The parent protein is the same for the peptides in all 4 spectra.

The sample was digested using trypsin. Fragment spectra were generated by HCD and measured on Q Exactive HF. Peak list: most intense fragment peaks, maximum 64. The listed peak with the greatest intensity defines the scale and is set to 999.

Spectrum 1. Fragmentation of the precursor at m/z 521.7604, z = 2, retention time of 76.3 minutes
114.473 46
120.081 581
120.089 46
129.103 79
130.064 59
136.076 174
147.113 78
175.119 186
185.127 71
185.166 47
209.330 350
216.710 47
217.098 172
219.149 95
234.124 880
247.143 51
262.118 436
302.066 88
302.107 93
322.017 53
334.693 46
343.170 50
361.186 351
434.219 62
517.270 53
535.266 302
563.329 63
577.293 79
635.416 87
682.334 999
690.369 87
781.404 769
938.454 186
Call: NFVFTMQR, high
Assignments: 175.119 (y1) | 434.219 (y3) | 535.266 (y4) | 682.334 (y5) | 781.404 (y6) | 262.118 (b2) | 361.186 (b3) | 234.124 (a2) | 219.149 (int(FV-CO)) | 247.143 (int(FV)) | 120.081 (immonium F)

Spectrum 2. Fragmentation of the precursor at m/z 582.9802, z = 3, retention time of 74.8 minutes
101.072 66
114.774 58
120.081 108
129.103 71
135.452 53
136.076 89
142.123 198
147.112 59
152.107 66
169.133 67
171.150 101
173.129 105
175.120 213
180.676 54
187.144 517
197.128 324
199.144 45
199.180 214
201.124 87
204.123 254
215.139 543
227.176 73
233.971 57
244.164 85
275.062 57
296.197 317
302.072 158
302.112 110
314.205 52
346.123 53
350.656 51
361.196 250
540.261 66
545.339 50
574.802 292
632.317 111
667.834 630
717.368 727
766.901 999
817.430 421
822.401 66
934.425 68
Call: ITVVADQFGRPTWTR, high
Assignments: 175.120 (y1) | 574.802 (y9^2) | 632.317 (y10^2) | 667.834 (y11^2) | 717.368 (y12^2) | 766.901 (y13^2) | 817.430 (y14^2) | 215.139 (b2) | 314.205 (b3) | 197.128 (b2-H2O) | 296.197 (b3-H2O) | 187.144 (a2) | 171.150 (int(VV-CO)) | 173.129 (int(TV-CO)) | 199.144 (int(VV)) | 201.124 (int(TV)) | 361.196 (int(FGR)) | 101.072 (immonium Q) | 120.081 (immonium F)

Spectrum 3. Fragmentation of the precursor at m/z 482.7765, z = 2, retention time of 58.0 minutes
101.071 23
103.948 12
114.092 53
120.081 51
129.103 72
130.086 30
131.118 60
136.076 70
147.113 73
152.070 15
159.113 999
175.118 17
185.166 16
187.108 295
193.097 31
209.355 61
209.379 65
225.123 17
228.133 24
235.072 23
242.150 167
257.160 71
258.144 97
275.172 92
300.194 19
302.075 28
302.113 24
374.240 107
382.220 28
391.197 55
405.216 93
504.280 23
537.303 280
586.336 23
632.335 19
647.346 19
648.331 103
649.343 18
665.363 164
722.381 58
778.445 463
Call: SVLQYVQK, high
Assignments: 147.113 (y1) | 275.172 (y2) | 374.240 (y3) | 537.303 (y4) | 665.363 (y5) | 778.445 (y6) | 187.108 (b2) | 300.194 (b3) | 129.103 (y1-H2O) | 130.086 (y1-NH3) | 257.160 (y2-H2O) | 258.144 (y2-NH3) | 648.331 (y5-NH3) | 159.113 (a2) | 228.133 (int(VQ)) | 242.150 (int(LQ)) | 391.197 (int(QYV)) | 405.216 (int(LQY)) | 504.280 (int(VLQY)) | 101.071 (immonium Q) | 136.076 (immonium Y)

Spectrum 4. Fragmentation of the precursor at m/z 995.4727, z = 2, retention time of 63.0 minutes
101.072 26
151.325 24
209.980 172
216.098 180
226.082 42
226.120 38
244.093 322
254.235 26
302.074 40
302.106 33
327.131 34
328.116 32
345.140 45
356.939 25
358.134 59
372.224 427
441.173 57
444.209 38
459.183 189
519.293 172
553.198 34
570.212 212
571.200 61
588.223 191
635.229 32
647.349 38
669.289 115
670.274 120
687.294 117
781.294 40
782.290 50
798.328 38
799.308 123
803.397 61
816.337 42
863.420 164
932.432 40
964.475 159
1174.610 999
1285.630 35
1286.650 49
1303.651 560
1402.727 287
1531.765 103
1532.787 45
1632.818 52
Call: NENTEVEPITSEQFPQK, high
Assignments: 372.224 (y3) | 519.293 (y4) | 647.349 (y5) | 863.420 (y7) | 964.475 (y8) | 1174.610 (y10) | 1303.651 (y11) | 1402.727 (y12) | 1531.765 (y13) | 1632.818 (y14) | 244.093 (b2) | 358.134 (b3) | 459.183 (b4) | 588.223 (b5) | 687.294 (b6) | 816.337 (b7) | 226.082 (b2-H2O) | 441.173 (b4-H2O) | 570.212 (b5-H2O) | 571.200 (b5-NH3) | 669.289 (b6-H2O) | 670.274 (b6-NH3) | 798.328 (b7-H2O) | 799.308 (b7-NH3) | 216.098 (a2) | 226.120 (int(PQ)) | 327.131 (int(ENT-H2O)) | 345.140 (int(ENT)) | 444.209 (int(NTEV)) | 101.072 (immonium Q)

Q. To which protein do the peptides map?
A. dTDP-4-dehydrorhamnose reductase (BSQ49_04025, A0A3Q8C941, Liquorilactobacillus hordei).

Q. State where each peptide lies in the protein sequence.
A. SVLQYVQK (41-48), NFVFTMQR (159-166), ITVVADQFGRPTWTR (174-188), NENTEVEPITSEQFPQK (227-243).

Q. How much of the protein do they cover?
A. Residues covered: 48; residues in the protein: 279; coverage: 17%.